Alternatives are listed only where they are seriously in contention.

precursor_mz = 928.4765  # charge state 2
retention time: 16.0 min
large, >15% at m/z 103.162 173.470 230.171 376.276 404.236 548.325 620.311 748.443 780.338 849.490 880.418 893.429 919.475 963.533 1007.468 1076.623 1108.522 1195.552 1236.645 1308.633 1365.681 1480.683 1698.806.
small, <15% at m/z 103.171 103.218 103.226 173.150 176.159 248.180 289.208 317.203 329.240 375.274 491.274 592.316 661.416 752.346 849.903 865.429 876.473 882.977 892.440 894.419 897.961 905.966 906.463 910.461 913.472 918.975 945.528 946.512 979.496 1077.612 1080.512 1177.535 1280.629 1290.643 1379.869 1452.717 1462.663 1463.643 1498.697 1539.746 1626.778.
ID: (+229.16)-SSSEC(+57.02)LNTSLGDK(+229.16)
Reliability: 0.99
Not ruled out: none
Share of listed intensity explained: 76%
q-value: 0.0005
Protein: DNA-directed RNA polymerase subunit beta'' (rpoC2, Q7PCJ6)
Position in protein: 1355-1367
Precursor neutral mass: 1854.938 Da
Residues the ladder does not order: G11-D12
Peak assignments: 230.17 intact tag, 289.21 a(1)+, 317.20 b(1)+, 376.28 y(1)+, 404.24 b(2)+, 491.27 b(3)+, 548.33 y(3)+, 592.32 a(4)+, 620.31 b(4)+, 661.42 y(4)+, 748.44 y(5)+, 752.35 a(5)+, 780.34 b(5)+, 849.49 y(6)+, 865.43 a(6)+, 893.43 b(6)+, 919.48 prec-H2O++, 945.53 y(7)-H2O+, 946.51 y(7)-NH3+, 963.53 y(7)+, 1007.47 b(7)+, 1076.62 y(8)+, 1108.52 b(8)+, 1177.54 b(9)-H2O+, 1195.55 b(9)+, 1236.65 y(9)+, 1290.64 b(10)-H2O+, 1308.63 b(10)+, 1365.68 y(10)+, 1452.72 y(11)+, 1462.66 b(12)-H2O+, 1463.64 b(12)-NH3+, 1480.68 b(12)+, 1539.75 y(12)+

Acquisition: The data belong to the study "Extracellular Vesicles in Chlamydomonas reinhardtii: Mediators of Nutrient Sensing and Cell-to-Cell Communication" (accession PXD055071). The analysed material came from Chlamydomonas reinhardtii. Digestion of the proteins employed trypsin. These are HCD spectra acquired on Orbitrap Fusion.